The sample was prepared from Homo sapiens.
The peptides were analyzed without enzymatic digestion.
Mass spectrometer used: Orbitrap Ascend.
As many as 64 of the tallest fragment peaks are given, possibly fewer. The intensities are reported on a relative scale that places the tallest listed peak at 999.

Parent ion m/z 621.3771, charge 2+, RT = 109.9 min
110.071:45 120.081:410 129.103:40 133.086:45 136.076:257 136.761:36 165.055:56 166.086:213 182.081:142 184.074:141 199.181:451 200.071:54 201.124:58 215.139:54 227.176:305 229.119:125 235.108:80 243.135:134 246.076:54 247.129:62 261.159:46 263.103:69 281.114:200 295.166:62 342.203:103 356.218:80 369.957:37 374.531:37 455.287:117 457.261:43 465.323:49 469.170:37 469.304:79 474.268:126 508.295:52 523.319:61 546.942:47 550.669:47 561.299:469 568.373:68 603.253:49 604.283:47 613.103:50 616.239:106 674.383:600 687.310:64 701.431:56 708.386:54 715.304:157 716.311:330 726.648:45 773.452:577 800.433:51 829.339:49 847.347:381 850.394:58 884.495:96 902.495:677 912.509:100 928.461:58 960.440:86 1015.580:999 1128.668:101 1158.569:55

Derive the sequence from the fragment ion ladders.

The 2+ precursor ion, m/z 621.3771, has neutral mass 1240.740 Da.

y fragments, read from the C-terminus, starting with one water and one proton (19.018):
y? 474.268: +455.250 = residues left unassigned
y? 561.299: +87.031 = S
y? 674.383: +113.084 = L/I
y? 773.452: +99.069 = V
y? 902.495: +129.043 = E
y? 1015.580: +113.085 = L/I
y? 1128.668: +113.088 = L/I
Step from the final y ion to the whole peptide (MH+): 113.08 = L/I

b ions: N-terminus first, starting mass one proton (1.007):
b2 227.176: +226.169 = possibly L/I + L/I
b4 469.304: +242.128 = a gap that may be E + L/I, or K + N (this step gives no order)
b5 568.373: +99.069 = V

The steps fix LLLEVLS(455.250 Da), where a mass stands for residues that they leave open. L is written for L/I.

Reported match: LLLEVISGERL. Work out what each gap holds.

The gap of 455.250 is GERL, calculated 455.249.
The whole peptide comes to 1240.739 Da, against 1240.740 measured.

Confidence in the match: 99%
Peaks accounted for: 199.181 is a2 | 201.124 is int IS | 215.139 is int LE-CO | 227.176 is b2 | 229.119 is int EV | 243.135 is int LE | 342.203 is int LEV | 356.218 is int LLE | 455.287 is int LLEV | 469.304 is b4 | 474.268 is y4 | 508.295 is y9(2+) | 561.299 is y5 | 568.373 is b5 | 674.383 is y6 | 773.452 is y7 | 884.495 is y8-H2O | 902.495 is y8 | 1015.580 is y9 | 1128.668 is y10